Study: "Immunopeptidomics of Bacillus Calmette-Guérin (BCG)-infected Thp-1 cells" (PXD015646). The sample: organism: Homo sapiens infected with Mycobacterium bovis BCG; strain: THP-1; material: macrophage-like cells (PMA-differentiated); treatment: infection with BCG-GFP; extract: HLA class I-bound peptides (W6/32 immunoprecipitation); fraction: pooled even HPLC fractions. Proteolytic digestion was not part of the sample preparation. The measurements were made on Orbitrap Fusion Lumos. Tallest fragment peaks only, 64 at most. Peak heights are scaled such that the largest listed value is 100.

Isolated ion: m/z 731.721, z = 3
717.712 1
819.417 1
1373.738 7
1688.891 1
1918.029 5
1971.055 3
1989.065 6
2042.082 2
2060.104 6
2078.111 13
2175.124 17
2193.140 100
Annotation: y8 = 819.417, b14 = 1688.891, b16 = 1918.029, b17 = 1989.065, b18 = 2060.104, b17-H2O = 1971.055, b18-H2O = 2042.082, p = 2193.140
Rank 1: RRRPENPKPQDGKETKAAD (high)
Modified residues: none
Formula: C90H153N33O31
Matched intensity: 76%
Backbone bonds with an ion: 5 of 18
Protein: Y-box-binding protein 1 (YBX1, P67809)
Residues: 289-307